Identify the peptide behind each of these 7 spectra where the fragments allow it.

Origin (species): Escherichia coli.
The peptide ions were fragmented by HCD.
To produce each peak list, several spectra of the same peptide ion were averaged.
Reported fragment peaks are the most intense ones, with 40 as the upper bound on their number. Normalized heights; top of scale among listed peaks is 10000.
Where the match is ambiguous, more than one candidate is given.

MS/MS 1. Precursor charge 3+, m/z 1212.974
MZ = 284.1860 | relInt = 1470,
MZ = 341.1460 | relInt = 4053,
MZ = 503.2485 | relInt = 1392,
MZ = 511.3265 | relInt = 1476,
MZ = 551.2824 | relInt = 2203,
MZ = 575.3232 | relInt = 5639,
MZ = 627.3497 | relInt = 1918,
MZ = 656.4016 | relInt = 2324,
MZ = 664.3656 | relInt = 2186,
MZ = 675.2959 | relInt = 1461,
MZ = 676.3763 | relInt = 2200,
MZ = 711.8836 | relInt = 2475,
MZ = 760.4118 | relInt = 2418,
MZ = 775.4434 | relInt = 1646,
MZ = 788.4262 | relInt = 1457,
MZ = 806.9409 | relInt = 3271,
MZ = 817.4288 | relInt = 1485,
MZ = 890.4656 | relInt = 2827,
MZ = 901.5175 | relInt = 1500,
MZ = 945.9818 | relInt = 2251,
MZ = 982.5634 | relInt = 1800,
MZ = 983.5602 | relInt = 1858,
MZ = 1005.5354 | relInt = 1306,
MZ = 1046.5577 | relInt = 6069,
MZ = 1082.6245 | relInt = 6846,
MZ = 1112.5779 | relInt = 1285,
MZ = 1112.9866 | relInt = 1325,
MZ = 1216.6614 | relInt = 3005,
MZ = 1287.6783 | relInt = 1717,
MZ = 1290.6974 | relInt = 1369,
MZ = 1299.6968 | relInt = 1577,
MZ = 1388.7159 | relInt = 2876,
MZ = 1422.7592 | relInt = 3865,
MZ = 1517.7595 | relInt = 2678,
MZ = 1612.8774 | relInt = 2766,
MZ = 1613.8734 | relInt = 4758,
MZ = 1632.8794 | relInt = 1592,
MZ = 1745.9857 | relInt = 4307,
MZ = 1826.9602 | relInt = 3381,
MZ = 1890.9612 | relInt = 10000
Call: ITLQN[Deamidated]GKLNVPEN[Deamidated]PIIPYIEGDGIGVDVTPAM[Oxidation]LK - 50% / ITLQNGKLN[Deamidated]VPEN[Deamidated]PIIPYIEGDGIGVDVTPAM[Oxidation]LK - 35%
Same sequence; the site is what is uncertain.
Fragment matches for the first candidate:
1890.9612,y18
1082.6245,b10
1046.5577,y10
575.3232,y5
1422.7592,b27-H2O++
1826.9602,y18-CH4SO
1216.6614,y12
1388.7159,y14
890.4656,y8
1517.7595,y15
945.9818,y18++
676.3763,y6
983.5602,b9
982.5634,y10-CH4SO
1287.6783,b24-NH3++
775.4434,y7
511.3265,y5-CH4SO
675.2959,internal-PYIEGD
503.2485,internal-PYIE
1290.6974,b12-H2O

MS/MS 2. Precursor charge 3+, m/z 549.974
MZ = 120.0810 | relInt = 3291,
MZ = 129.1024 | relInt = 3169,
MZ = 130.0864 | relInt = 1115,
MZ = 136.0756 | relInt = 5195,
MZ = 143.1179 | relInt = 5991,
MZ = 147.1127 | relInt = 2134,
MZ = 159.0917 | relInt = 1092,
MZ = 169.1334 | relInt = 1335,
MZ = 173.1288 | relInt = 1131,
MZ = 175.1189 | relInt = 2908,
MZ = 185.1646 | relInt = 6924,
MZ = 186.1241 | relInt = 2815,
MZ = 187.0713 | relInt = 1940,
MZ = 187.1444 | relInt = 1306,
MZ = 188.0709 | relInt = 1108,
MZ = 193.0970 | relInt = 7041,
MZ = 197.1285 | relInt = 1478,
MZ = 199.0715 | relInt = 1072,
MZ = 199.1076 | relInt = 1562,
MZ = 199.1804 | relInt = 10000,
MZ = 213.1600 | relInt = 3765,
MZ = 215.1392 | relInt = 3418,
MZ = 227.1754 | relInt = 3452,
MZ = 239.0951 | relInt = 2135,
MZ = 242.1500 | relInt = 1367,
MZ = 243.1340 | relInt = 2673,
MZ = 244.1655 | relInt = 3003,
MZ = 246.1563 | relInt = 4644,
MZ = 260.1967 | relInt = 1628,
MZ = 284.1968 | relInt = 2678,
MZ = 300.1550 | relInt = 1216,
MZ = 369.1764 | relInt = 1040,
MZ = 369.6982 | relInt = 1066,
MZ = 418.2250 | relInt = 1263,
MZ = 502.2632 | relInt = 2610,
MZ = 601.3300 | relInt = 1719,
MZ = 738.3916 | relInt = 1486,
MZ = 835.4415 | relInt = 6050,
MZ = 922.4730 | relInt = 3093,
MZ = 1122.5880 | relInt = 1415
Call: ILGIESLSPHVSGNPK - 99%
Fragment matches:
199.1804,a2
835.4415,y8
227.1754,b2
129.1024,y1-H2O
922.4730,y9
244.1655,y2
284.1968,b3
502.2632,y5
147.1127,y1
601.3300,y6
738.3916,y7
1122.5880,y11
418.2250,y8++
300.1550,internal-GIE
130.0864,y1-NH3
369.6982,y7++

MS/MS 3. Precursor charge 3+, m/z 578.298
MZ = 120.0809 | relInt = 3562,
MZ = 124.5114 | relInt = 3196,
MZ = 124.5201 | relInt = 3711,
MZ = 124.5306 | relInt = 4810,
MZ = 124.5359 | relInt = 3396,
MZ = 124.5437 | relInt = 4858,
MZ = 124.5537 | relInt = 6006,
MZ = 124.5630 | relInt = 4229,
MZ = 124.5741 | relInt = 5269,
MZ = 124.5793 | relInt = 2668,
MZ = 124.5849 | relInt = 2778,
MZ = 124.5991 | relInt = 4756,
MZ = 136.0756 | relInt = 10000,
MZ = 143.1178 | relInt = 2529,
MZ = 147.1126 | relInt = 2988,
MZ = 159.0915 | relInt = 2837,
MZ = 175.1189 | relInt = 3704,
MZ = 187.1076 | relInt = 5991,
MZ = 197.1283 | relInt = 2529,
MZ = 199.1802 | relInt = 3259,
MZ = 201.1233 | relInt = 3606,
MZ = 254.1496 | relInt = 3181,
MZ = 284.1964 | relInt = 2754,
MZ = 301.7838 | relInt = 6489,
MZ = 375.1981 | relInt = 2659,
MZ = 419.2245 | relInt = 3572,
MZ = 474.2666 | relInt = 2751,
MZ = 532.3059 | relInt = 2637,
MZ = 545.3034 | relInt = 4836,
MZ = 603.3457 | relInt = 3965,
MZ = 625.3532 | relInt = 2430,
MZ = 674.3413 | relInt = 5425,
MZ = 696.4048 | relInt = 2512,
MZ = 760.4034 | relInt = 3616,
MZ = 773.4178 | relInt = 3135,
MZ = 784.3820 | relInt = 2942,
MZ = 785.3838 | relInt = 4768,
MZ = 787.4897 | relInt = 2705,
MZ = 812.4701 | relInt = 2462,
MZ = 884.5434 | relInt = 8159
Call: IGM[Oxidation]LAETDIVEAVAER - 90%
Fragment matches:
674.3413,y6
545.3034,y5
175.1189,y1
254.1496,b3-CH4SO
773.4178,y7
474.2666,y4
375.1981,y3
143.1178,a2

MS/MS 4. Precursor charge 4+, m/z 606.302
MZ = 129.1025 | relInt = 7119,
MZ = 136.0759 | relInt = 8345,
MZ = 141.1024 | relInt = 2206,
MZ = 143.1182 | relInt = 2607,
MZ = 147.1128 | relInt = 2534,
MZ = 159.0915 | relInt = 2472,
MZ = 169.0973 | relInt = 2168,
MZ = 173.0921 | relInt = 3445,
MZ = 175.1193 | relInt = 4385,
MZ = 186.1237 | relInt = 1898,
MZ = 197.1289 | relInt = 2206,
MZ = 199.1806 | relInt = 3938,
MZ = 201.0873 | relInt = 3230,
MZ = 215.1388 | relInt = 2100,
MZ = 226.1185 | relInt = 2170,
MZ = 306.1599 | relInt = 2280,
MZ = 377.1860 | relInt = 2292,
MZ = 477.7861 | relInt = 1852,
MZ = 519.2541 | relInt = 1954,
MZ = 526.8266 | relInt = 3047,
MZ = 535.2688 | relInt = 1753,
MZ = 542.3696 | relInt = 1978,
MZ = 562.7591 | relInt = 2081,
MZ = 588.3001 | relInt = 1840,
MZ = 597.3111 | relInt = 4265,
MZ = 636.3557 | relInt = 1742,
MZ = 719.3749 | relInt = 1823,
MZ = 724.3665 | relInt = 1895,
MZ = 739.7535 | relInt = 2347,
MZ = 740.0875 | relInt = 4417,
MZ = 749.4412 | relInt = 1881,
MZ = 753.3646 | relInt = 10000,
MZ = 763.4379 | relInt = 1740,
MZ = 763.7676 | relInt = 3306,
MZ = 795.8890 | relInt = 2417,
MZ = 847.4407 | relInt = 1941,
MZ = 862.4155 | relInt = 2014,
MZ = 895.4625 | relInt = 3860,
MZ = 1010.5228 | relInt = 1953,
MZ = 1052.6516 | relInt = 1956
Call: ILN[Deamidated]KPMN[Deamidated]MQLLGDAQPHTGGER - 60%
Fragment matches:
753.3646,y7
175.1193,y1
199.1806,a2
377.1860,y7++
562.7591,y11++
519.2541,y5

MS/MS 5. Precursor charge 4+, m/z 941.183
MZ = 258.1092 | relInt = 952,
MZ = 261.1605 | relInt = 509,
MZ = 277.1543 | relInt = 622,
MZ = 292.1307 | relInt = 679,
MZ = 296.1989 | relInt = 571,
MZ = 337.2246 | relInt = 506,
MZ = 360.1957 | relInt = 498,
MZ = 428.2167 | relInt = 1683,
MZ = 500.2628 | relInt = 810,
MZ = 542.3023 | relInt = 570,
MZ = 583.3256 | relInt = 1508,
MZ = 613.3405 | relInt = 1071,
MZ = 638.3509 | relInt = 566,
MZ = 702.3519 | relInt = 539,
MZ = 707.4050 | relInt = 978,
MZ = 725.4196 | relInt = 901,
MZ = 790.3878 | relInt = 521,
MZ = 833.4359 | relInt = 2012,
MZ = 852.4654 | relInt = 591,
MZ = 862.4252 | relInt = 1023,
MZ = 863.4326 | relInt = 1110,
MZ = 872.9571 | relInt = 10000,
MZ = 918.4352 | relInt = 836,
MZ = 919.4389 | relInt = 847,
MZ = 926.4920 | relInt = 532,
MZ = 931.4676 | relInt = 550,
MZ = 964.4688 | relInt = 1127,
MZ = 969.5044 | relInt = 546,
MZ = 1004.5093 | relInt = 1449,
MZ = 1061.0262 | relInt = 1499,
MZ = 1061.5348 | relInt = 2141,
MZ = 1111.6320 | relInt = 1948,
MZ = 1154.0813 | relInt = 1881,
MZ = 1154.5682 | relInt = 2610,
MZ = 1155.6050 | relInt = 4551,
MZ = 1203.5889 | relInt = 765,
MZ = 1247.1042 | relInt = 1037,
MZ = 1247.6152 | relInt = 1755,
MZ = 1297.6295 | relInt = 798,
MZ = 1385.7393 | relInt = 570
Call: IYQEFEGDN[Deamidated]ATWWNFDPRVEWLMGYLTSHR - 80% / IYQEFEGDNATWWN[Deamidated]FDPRVEWLMGYLTSHR - 5%
Same sequence; the site is what is uncertain.
Fragment matches for the first candidate:
872.9571,y14++
1154.5682,y18++ 13C
1061.5348,y17++ 13C
833.4359,y7
1154.0813,y18++
1247.6152,y19++ 13C
1061.0262,y17++
964.4688,y8
613.3405,y5
1247.1042,y19++
500.2628,y4
1297.6295,y20++
277.1543,b2

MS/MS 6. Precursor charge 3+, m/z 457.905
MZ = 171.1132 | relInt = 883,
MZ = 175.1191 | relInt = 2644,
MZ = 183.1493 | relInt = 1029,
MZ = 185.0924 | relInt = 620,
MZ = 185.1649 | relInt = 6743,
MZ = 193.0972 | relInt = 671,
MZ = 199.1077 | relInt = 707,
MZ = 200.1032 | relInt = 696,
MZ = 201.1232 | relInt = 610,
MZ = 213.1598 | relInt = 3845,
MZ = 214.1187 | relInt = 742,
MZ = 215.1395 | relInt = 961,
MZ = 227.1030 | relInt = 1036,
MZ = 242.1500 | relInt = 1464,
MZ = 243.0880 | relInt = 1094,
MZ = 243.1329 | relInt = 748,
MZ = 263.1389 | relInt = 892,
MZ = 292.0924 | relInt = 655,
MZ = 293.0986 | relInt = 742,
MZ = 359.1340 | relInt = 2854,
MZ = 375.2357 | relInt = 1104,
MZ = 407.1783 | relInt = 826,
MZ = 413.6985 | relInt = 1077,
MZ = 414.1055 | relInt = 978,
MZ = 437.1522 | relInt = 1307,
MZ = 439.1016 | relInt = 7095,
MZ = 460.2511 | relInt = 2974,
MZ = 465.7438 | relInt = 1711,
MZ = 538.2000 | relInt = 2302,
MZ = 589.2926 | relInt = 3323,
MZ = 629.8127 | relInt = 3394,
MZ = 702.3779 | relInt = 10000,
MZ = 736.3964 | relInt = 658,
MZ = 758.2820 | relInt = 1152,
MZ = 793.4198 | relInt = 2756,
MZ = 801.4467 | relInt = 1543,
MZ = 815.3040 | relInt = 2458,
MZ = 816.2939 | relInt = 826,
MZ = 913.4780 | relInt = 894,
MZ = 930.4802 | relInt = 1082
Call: IGAAEHGFVDTVR - 99%
Fragment matches:
629.8127,y12++
793.4198,y7
175.1191,y1
465.7438,y8++
242.1500,b3
375.2357,y3
930.4802,y8
171.1132,b2
200.1032,internal-GAA
736.3964,y6

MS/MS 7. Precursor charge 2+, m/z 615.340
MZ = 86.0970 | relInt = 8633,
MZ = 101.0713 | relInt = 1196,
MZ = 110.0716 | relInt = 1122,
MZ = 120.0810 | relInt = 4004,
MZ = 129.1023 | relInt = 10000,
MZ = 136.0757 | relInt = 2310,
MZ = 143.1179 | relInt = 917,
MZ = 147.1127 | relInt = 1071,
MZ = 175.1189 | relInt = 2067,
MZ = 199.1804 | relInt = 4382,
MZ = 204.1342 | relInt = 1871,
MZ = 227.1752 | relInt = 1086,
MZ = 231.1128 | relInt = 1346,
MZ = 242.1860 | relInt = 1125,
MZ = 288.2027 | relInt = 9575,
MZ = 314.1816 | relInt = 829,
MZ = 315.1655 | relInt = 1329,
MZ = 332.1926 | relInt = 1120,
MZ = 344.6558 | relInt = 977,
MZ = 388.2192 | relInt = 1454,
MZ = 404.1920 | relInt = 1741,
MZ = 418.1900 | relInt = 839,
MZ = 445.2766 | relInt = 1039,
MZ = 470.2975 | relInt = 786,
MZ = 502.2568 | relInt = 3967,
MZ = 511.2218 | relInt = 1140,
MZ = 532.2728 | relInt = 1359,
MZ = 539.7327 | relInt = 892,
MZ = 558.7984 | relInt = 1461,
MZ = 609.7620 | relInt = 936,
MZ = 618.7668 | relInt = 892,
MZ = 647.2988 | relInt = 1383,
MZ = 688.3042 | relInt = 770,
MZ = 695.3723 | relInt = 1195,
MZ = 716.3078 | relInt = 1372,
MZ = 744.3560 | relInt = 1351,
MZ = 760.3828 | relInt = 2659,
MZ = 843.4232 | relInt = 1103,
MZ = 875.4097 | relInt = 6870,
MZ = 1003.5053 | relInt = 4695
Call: ILKDLDEDIR - 99%
Fragment matches:
288.2027,y2
86.0970,imm. L/I
875.4097,y7
1003.5053,y8
199.1804,a2
502.2568,y8++
760.3828,y6
175.1189,y1
558.7984,y9++
647.2988,y5
532.2728,y4
242.1860,internal-LK
227.1752,b2
470.2975,b4